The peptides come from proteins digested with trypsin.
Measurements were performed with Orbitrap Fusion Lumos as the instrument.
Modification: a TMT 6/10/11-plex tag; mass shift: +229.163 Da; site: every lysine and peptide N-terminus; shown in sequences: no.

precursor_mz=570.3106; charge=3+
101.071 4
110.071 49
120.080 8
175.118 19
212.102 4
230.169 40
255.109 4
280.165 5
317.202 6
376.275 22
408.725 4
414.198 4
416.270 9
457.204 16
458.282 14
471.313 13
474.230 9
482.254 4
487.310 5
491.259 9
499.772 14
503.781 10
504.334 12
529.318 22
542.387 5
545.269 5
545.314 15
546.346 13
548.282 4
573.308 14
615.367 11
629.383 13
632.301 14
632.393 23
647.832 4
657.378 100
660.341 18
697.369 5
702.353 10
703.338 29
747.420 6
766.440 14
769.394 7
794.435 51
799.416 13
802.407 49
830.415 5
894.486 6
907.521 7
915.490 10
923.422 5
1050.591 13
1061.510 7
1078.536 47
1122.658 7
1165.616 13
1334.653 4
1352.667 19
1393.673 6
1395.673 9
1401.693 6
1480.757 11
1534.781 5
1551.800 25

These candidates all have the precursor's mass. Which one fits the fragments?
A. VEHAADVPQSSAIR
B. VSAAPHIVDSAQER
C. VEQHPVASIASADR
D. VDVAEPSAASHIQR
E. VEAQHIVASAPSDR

The answer is VEAQHIVASAPSDR, option E. The number of matched b and y ions is 3 for A, 4 for B, 3 for C, 4 for D and 12 for E.

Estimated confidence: 0.99
Ions assigned:
  175.12 y1
  474.23 y4
  545.27 y5
  632.30 y6
  703.34 y7
  802.41 y8
  915.49 y9
  458.28 b2
  529.32 b3
  657.38 b4
  794.44 b5
  907.52 b6
  457.20 y4-17
  629.38 a4
  766.44 a5
  101.07 immonium Q
  110.07 immonium H
  230.17 whole tag